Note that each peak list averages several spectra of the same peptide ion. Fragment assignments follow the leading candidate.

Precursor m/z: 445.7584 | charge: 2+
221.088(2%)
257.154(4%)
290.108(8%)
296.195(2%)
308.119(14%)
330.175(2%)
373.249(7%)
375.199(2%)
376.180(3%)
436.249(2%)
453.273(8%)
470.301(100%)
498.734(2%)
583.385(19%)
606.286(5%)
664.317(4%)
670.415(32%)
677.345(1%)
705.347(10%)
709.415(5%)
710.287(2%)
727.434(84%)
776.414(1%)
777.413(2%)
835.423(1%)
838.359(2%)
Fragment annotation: 373.249 (y3 +VVR) | 470.301 (y4 +P) | 583.385 (y5 +I) | 670.415 (y6 +S) | 727.434 (y7 +G) | 221.088 (b2 +YG) | 308.119 (b3 +S) | 257.154 (y2-NH3) | 453.273 (y4-NH3) | 290.108 (b3-H2O) | 296.195 (PVV internal)
Plausible peptides: {"YGSIPVVR": 0.99}
Chemical formula: C41H67N11O11
Calculated monoisotopic mass: 889.5022 Da
Explained intensity: 87%
Bond coverage: 5 of 7

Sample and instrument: The sample was prepared from Zea mays. Fragmentation was done with CID.